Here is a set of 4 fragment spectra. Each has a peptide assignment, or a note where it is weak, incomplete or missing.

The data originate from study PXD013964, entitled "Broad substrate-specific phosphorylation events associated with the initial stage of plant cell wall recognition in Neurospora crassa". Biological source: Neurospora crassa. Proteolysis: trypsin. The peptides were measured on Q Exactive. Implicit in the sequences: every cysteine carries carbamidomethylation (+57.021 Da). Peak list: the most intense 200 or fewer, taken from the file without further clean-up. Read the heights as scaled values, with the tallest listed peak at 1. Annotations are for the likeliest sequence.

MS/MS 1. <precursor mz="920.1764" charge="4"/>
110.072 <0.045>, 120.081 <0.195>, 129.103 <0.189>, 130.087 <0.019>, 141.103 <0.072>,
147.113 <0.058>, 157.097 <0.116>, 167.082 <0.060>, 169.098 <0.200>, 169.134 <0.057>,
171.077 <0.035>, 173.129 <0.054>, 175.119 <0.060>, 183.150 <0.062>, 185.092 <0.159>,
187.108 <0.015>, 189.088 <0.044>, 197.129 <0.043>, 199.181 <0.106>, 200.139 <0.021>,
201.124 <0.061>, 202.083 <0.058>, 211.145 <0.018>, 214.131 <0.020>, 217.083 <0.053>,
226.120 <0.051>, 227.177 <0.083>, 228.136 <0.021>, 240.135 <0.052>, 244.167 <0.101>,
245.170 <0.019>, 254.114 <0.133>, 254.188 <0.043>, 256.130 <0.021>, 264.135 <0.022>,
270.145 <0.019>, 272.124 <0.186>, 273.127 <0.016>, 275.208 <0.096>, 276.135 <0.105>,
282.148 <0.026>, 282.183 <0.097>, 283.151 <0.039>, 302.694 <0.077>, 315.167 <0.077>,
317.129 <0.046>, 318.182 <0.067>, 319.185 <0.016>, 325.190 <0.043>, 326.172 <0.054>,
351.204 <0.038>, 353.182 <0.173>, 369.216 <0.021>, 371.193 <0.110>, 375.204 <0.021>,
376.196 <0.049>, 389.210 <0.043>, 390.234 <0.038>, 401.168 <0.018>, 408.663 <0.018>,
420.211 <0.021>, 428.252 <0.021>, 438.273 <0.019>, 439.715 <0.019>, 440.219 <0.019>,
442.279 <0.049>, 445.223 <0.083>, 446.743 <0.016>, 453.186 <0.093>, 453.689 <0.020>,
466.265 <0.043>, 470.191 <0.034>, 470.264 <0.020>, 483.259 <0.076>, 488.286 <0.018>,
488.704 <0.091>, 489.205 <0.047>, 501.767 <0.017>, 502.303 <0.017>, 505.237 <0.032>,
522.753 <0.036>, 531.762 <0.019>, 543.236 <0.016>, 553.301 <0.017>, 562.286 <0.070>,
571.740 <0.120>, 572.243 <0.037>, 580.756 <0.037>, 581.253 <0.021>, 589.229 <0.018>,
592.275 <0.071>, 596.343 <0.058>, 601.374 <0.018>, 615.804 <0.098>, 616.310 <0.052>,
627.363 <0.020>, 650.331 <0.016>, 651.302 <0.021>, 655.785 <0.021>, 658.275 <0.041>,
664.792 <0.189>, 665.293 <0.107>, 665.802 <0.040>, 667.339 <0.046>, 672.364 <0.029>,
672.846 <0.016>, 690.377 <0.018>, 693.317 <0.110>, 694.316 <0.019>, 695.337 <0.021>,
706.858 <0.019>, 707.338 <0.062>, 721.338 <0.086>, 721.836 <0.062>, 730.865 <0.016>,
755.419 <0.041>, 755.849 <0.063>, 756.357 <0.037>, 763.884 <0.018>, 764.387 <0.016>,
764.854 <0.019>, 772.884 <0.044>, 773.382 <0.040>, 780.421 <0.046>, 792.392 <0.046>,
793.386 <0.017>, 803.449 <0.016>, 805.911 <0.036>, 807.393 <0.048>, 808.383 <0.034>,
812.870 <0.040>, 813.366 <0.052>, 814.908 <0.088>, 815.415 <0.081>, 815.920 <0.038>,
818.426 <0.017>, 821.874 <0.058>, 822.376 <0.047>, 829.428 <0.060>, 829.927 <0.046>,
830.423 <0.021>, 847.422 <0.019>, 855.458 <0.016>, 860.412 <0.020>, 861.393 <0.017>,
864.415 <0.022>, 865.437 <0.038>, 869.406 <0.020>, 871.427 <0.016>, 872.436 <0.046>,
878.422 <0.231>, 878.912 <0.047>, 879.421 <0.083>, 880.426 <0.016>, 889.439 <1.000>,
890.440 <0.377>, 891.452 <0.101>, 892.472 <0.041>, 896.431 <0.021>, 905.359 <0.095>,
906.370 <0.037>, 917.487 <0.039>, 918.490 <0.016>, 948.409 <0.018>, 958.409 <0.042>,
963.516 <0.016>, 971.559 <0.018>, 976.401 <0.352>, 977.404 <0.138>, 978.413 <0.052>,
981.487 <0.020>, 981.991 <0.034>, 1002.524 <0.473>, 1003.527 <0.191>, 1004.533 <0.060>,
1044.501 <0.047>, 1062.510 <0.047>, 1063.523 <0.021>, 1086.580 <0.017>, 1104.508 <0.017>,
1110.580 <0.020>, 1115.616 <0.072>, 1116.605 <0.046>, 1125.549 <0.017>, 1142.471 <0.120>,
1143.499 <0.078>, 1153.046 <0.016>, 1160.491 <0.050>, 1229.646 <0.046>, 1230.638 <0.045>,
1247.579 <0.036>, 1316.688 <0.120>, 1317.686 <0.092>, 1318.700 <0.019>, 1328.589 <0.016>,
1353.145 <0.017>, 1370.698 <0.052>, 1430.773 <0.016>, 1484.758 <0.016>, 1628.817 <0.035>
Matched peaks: none
ID: unknown

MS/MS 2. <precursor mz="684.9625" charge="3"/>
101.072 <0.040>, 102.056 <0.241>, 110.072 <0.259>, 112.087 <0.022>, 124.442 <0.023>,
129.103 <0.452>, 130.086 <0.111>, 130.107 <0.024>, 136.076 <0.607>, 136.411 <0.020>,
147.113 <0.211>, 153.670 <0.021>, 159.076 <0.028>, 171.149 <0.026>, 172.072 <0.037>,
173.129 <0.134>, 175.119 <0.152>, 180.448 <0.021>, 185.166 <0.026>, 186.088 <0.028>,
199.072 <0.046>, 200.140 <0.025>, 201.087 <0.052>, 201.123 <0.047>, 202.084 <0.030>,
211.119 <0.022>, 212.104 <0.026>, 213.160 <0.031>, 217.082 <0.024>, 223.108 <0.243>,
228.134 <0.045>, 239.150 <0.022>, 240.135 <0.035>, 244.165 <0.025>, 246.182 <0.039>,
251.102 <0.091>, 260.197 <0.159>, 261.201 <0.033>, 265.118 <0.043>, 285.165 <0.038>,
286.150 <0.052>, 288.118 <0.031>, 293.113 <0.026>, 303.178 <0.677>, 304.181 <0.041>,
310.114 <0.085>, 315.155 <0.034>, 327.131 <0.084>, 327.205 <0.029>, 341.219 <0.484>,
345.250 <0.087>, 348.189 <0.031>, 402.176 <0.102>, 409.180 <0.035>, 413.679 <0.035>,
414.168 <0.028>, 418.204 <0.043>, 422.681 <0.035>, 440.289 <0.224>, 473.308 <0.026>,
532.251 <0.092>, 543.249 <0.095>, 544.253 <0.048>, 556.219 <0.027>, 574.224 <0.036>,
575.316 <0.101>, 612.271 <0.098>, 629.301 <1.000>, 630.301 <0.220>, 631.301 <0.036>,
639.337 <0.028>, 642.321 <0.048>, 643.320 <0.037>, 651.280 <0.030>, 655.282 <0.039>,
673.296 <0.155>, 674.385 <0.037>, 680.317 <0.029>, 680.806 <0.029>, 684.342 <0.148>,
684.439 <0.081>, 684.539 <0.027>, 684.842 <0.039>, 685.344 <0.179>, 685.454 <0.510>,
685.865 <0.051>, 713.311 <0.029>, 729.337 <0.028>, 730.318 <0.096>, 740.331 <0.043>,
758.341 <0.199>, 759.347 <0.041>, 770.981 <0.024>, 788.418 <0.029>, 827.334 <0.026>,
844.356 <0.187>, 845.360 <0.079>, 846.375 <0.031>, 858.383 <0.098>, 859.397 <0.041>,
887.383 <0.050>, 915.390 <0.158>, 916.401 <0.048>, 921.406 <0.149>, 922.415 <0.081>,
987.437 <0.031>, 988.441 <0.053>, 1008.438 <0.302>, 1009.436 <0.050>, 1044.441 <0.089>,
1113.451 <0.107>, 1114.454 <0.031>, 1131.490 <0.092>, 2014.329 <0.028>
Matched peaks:
ion	m/z
y5	629.301
y2	303.178
Imm-Y	136.076
y8	1008.438
Imm-H	110.072
int(SY-28)	223.108
Imm-E	102.056
y5 M+1	630.301
y6	758.341
b8	844.356
b9	915.390
b6	673.296
y1	175.119
y7	921.406
b11-18	1113.451
b3	402.176
y5-17	612.271
b7	730.318
b11	1131.490
y4	532.251
int(SY)	251.102
b10	1044.441
int(HGD)	310.114
int(PND)	327.131
y7 M+1	922.415
b8 M+1	845.360
int(AE)	201.087
y2-17	286.150
y8 M+1	1009.436
b9 M+1	916.401
int(ES-18)	199.072
b2	265.118
y3	418.204
y6-18	740.331
y2 M+1	304.181
y6 M+1	759.347
Imm-Q	101.072
b6-18	655.282
y2-18	285.165
int(GN)	172.072
y5 M+2	631.301
b5	574.224
b8^2+	422.681
b8-18^2+	413.679
int(HGDV)	409.180
y5^2+	315.155
int(AES)	288.118
b11-18 M+1	1114.454
b8-17^2+	414.168
int(NA)	186.088
b5-18	556.219
int(PN)	212.104
int(YE)	293.113
b8-17	827.334
int(ES)	217.082
Imm-R-17	112.087
ID: TYHGDVGNAESYEPNDQR as its M+1 isotope, firm
Matched intensity: 60% | From protein: S-adenosyl-L-methionine-dependent methyltransferase (NCU04904, Q7RZZ3)

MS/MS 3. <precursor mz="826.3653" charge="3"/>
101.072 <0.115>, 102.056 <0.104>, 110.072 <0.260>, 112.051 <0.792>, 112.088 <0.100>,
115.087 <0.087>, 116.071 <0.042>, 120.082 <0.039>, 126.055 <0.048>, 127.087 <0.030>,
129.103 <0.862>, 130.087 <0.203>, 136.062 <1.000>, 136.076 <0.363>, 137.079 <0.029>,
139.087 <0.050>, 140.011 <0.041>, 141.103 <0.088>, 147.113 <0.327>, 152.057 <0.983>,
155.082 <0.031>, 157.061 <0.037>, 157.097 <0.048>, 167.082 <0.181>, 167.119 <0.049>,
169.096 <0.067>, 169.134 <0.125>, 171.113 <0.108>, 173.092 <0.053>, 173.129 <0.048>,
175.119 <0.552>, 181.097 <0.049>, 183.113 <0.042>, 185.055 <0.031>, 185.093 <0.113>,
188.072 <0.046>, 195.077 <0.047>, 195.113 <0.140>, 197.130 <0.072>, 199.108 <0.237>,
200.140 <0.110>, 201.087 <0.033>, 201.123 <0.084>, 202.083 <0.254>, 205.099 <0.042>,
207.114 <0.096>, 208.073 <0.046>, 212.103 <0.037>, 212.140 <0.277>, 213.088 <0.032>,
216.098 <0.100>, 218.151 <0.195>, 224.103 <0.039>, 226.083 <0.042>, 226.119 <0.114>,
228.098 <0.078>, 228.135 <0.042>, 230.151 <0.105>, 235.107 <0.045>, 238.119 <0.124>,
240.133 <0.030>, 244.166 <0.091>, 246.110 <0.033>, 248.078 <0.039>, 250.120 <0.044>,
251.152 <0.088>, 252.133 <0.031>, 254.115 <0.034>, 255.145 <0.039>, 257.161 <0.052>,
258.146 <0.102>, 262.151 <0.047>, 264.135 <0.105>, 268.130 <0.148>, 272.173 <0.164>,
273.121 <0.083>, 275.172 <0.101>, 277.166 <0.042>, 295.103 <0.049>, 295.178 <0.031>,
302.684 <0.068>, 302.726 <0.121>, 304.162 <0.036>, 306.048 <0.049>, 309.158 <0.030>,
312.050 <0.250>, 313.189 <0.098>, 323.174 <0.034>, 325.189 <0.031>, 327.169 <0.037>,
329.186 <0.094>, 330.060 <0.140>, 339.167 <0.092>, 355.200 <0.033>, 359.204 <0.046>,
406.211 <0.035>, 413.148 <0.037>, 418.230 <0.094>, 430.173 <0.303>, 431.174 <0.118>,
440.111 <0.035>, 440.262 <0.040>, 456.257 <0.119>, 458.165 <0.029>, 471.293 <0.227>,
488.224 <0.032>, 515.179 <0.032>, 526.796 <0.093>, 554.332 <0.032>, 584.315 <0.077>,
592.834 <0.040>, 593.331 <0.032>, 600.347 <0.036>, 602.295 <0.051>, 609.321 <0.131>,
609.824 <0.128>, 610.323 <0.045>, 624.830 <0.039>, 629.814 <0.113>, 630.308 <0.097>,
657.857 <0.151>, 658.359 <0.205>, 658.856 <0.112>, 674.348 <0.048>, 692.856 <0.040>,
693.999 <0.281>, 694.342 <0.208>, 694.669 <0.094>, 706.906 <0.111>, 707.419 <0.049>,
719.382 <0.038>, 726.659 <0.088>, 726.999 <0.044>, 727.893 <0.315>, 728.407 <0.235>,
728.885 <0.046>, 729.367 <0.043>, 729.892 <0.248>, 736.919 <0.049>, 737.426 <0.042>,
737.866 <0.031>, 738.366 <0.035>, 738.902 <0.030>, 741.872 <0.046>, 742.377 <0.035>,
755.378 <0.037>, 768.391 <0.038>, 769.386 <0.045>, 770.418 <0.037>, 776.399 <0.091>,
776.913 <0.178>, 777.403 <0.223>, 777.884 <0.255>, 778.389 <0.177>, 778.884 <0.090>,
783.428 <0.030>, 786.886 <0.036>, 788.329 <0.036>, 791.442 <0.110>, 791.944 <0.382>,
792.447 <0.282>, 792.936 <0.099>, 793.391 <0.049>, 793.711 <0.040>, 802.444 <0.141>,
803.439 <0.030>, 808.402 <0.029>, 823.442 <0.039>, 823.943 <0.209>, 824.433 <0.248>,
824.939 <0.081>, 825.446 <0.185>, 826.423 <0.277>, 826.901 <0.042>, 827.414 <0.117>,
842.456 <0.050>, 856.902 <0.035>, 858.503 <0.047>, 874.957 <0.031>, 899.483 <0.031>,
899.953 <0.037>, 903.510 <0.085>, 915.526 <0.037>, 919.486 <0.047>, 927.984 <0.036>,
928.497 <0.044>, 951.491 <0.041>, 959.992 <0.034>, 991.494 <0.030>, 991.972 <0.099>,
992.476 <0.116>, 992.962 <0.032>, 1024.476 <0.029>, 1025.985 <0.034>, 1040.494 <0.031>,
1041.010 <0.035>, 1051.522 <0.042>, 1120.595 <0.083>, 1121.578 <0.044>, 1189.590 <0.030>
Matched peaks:
ion	m/z
y1-18	129.103
y1	147.113
b2-18	212.140
Imm-H	110.072
y1-17	130.087
y2	218.151
y7	802.444
Imm-Q	101.072
y2-18	200.140
b2	230.151
Imm-E	102.056
b3-98	313.189
y4	418.230
y3-18	329.186
y9^2+	526.796
y2-17	201.123
y10^2+	584.315
b3-98^2+	157.097
y6	674.348
y13^2+	741.872
y8	915.526
y13^2+ M+1	742.377
ID: KTT[Phospho]S[Phospho]DSLTAEDDHLKQQAEAK as its M+1 isotope, speculative; else KTTS[Phospho]DS[Phospho]LTAEDDHLKQQAEAK as its M+1 isotope, speculative; else KTTS[Phospho]DSLT[Phospho]AEDDHLKQQAEAK as its M+1 isotope, speculative; else KTT[Phospho]SDS[Phospho]LTAEDDHLKQQAEAK as its M+1 isotope, speculative

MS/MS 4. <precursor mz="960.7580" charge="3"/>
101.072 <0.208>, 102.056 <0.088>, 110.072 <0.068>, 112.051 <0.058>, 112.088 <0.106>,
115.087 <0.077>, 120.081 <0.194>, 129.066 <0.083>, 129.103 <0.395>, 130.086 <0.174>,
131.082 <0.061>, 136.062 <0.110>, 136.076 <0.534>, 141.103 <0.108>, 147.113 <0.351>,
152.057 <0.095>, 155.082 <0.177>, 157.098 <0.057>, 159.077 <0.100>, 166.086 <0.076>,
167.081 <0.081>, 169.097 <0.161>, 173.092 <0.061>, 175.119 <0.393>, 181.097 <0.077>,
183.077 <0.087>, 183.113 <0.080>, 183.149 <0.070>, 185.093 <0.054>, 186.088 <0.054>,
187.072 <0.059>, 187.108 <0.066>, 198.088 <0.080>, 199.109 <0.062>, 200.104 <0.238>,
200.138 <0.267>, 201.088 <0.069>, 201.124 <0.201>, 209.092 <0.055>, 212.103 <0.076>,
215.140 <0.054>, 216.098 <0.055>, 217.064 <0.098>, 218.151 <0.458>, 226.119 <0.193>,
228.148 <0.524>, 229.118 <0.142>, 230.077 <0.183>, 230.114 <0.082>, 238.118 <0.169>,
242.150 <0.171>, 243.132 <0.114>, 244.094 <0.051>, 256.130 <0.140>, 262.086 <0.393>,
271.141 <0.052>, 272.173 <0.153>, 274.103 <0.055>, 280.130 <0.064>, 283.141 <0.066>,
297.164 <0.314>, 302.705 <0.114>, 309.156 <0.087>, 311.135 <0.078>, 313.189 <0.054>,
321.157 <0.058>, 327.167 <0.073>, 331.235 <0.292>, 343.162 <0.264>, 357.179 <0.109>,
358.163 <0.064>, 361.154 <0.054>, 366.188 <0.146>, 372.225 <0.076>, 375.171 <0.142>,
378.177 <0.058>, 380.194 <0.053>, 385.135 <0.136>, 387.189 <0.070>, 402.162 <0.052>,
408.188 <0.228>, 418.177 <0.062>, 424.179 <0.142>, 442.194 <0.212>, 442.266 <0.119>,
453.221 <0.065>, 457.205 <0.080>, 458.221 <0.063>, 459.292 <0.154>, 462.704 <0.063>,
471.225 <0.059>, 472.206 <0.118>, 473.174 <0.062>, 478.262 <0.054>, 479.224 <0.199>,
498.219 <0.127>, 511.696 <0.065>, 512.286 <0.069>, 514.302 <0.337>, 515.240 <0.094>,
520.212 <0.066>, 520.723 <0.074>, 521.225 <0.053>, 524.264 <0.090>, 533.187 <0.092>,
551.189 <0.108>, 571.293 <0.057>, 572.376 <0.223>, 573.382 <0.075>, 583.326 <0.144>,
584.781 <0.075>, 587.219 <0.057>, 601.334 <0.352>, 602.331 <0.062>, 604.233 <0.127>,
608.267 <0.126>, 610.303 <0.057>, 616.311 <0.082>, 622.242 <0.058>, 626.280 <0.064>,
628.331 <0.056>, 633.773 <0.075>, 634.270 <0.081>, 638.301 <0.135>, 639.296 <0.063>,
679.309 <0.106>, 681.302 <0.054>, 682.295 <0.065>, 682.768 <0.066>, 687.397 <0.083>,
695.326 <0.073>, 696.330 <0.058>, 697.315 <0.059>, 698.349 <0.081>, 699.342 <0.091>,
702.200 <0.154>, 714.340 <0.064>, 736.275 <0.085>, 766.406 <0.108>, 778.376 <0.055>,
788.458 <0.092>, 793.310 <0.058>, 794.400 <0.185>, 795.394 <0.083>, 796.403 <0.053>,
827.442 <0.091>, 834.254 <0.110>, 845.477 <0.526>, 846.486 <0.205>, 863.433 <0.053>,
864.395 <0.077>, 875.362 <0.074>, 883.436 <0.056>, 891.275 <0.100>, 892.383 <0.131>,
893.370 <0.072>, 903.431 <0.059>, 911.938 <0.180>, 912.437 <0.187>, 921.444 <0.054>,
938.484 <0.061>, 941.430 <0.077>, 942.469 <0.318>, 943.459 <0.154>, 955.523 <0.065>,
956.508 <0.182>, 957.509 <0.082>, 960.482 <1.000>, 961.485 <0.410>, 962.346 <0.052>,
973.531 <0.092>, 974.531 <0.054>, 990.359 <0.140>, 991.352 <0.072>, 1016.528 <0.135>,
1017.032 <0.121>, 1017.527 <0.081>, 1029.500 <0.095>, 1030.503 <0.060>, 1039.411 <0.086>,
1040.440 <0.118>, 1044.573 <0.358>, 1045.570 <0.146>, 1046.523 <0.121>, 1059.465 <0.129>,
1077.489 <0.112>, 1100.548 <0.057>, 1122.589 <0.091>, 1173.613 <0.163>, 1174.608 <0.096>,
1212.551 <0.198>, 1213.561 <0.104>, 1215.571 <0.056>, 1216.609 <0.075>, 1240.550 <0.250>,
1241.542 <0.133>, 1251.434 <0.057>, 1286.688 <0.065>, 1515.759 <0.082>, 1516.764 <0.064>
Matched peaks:
ion	m/z
y8	845.477
b2	228.148
y2	218.151
y1-18	129.103
y10	1044.573
y1	147.113
b3-98	297.164
y3	331.235
y2-18	200.138
int(IND)	343.162
y5	572.376
Imm-Q	101.072
y8 M+1	846.486
y2-17	201.124
y9-17	956.508
y1-17	130.086
y11	1173.613
y4	459.292
b6-18	702.200
y10 M+1	1045.570
int(M[Oxidation]NI)	375.171
b9	990.359
b9-98	892.383
y4-17	442.266
int(NDLE)	472.206
b7	834.254
int(DLQ)	357.179
b5-98	551.189
Imm-R-17	112.088
b8	891.275
y11 M+1	1174.608
y9	973.531
y7	788.458
Imm-E	102.056
b10-98	1039.411
b7-98	736.275
y6	687.397
y14	1515.759
y9-17 M+1	957.509
b12-98^2+ M+1	634.270
int(NIND)	457.205
b12-98^2+	633.773
y5 M+1	573.382
int(GTDL)	387.189
b12^2+	682.768
b10-98^2+	520.212
y9-18	955.523
y12	1286.688
int(DLE)	358.163
y14 M+1	1516.764
int(NGVM[Oxidation])	418.177
b6-98	622.242
b8-98	793.310
b11	1251.434
int(GTD)	274.103
y9 M+1	974.531
y9-18^2+	478.262
int(VM[Oxidation]N)	361.154
int(QIA)	313.189
y16-17^2+	863.433
a9	962.346
int(NGV)	271.141
int(QGTD)	402.162
ID: RAS[Phospho]S[Phospho]SANGVM[Oxidation]NINDLEAQGTDLQIAK as its M+1 isotope, tentative; else RAS[Phospho]SS[Phospho]ANGVM[Oxidation]NINDLEAQGTDLQIAK as its M+1 isotope, speculative; else RASS[Phospho]S[Phospho]ANGVM[Oxidation]NINDLEAQGTDLQIAK as its M+1 isotope, speculative; else RAS[Phospho]S[Phospho]SANGVM[Oxidation]N[Deamidated]INDLEAQGTDLQIAK, speculative
From protein: DUF6699 domain-containing protein (NCU05498, Q7S6U1)